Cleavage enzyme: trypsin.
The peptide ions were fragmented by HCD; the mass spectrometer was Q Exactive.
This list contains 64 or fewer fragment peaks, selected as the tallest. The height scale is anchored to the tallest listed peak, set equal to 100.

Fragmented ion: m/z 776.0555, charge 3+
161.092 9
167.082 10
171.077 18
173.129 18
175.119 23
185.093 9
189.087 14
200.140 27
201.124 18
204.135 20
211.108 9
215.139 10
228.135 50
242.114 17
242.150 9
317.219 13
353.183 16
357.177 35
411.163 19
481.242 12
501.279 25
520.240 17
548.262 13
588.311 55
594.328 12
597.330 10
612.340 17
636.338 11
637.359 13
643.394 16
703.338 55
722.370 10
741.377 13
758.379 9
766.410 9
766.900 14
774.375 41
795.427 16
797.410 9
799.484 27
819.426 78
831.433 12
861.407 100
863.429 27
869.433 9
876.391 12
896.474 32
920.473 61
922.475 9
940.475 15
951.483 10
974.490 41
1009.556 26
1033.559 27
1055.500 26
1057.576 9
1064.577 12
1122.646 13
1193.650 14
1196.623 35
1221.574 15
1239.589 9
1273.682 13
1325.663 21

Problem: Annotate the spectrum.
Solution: 861.407 [y(8)]; 703.338 [y(6)]; 588.311 [y(5)]; 774.375 [y(7)]; 974.490 [y(9)]; 1055.500 [b(9)]; 501.279 [y(4)]; 175.119 [y(1)]; 612.340 [b(5)]; 353.183 [b(3)-H2O]; 940.475 [b(8)]; 1221.574 [b(11)-H2O]; 741.377 [b(6)]; 594.328 [b(5)-H2O]; 481.242 [b(4)-H2O]; 636.338 [y(12)++]; 215.139 [a(2)]; 869.433 [b(7)]; 1239.589 [b(11)]

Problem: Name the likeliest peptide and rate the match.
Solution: ELQQLEQADPSLLSADSPTQR [99%]
Another precursor seems to contribute: NLEYITPPISDYK (2+), giving 228.135 [b(2)]; 357.177 [b(3)]; 520.240 [b(4)]; 722.370 [y(6)]; 819.426 [y(7)]; 920.473 [y(8)]; 1033.559 [y(9)]; 1196.623 [y(10)]; 1325.663 [y(11)]